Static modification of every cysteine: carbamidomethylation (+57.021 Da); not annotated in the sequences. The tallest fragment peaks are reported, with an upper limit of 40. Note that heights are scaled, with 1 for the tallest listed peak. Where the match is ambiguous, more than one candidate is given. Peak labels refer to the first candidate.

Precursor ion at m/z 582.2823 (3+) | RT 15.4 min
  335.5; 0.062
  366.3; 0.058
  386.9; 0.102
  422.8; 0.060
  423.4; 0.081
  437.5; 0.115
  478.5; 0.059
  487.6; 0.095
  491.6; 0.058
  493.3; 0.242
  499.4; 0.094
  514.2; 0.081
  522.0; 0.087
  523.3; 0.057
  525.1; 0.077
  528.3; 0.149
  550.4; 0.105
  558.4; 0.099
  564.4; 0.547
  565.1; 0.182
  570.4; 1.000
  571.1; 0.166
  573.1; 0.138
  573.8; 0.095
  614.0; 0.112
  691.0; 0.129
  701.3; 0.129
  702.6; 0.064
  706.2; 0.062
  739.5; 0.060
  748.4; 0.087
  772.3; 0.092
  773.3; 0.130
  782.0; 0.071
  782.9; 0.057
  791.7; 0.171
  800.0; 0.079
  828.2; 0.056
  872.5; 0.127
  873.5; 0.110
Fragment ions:
ion	m/z
y6	701.3
y7 +A	772.3
y7 2+	386.9
y8 2+ +T	437.5
y10 2+ +EL	558.4
y12 2+ +HQ	691.0
y14 2+ +SN	791.7
b7	872.5
b8 2+ +T	487.6
b10 2+ +AT	573.1
b14 2+	800.0
b10-H2O 2+	564.4
Best candidate: YSNHQELTATQHTSK (0.99)
Mods: none
Formula: C73H113N23O27
Calculated monoisotopic mass: 1743.8176 Da
Precursor error: +4.3 ppm
Bond coverage: 8 of 14
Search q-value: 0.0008
Order not shown by the fragments: S2-N3, H4-Q5, E6-L7, Q11-S14

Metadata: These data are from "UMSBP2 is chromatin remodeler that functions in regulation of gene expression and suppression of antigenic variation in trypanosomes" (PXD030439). This sample is of Trypanosoma brucei origin. Sample details: material: cell lysate; treatment: affinity pull-down with TbUMSBP2 bait; extract: high-salt eluate, SDS-PAGE gel band, tryptic digest. Digestion enzyme: trypsin. Acquisition: CID on LTQ Orbitrap. Fragment m/z values are accurate only to about 0.5.